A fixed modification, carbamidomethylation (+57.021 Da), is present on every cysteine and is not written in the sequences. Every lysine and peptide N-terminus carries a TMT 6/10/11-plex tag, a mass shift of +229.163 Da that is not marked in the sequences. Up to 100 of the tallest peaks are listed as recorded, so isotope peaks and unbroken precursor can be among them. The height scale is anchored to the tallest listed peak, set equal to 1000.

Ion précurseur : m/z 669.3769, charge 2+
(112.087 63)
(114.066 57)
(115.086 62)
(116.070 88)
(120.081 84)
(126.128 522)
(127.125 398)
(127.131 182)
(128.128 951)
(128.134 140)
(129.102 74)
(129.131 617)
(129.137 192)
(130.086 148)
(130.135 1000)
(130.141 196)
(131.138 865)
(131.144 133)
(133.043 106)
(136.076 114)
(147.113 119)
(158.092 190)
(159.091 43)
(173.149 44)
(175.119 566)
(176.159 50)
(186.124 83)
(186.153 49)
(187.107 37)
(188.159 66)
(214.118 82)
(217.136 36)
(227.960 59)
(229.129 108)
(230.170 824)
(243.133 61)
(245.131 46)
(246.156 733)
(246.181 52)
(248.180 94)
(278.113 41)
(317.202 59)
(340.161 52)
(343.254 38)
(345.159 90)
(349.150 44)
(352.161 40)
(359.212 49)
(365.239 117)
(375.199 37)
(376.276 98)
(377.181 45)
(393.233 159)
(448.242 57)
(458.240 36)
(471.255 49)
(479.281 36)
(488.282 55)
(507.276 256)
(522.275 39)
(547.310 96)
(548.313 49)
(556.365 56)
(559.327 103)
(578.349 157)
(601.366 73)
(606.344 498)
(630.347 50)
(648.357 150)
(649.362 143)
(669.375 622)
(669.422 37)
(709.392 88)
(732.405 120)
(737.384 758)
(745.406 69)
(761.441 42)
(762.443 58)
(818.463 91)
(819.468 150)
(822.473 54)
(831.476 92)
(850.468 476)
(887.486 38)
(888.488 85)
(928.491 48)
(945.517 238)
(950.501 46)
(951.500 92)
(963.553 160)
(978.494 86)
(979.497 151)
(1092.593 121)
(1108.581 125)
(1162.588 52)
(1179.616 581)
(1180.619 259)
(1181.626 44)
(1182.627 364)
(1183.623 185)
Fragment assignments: y(1) +R at 175.119, y(2) +A at 246.156, y(3) +E at 375.199, y(4) +L at 488.282, y(5) +I at 601.366, y(6) +M at 732.405, y(7) +V at 831.476, y(8) +N at 945.517, b(1) +Y at 393.233, b(2) +N at 507.276, b(3) +V at 606.344, b(4) +M at 737.384, b(5) +I at 850.468, b(6) +L at 963.553, b(7) +E at 1092.593, y(1)-NH3 at 158.092, y(2)-NH3 at 229.129, y(4)-NH3 at 471.255, y(8)-NH3 at 928.491, a(1) at 365.239, a(2) at 479.281, a(3) at 578.349, a(4) at 709.392, a(5) at 822.473, precursor^2 at 669.375, NV-CO internal at 186.124, NV internal at 214.118, MI-CO internal at 217.136, LE internal at 243.133, MI internal at 245.131, NVM internal at 345.159, NVMI internal at 458.240, immonium R-NH3 at 112.087, immonium Y at 136.076, whole tag at 230.170, reporter at 126.128, reporter at 127.125, reporter at 127.131, reporter at 128.128, reporter at 128.134, reporter at 129.131, reporter at 129.137, reporter at 130.135, reporter at 130.141, reporter at 131.138, reporter at 131.144
Likeliest peptide: YNVMILEAR, probability 0.99
Modified residues: only the fixed ones
Elemental formula: C57[13C]4H101N14[15N]O16S
Calculated monoisotopic mass: 1336.7376 Da
Precursor error: +1.2 ppm
Explained intensity: 71%
Bonds covered: 8 of 8
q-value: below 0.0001
Protein match: DNA damage-binding protein 1 (pic, Q9XYZ5)
Protein positions: 84-92
Protein's organism: Drosophila melanogaster
Measured neutral mass: 1336.739 Da
Order taken from the database: none

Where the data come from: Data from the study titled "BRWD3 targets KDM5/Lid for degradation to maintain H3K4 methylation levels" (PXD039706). In terms of species, the sample is from Drosophila melanogaster. For digestion, trypsin was used. The instrument was Orbitrap Fusion, and the fragmentation method was HCD.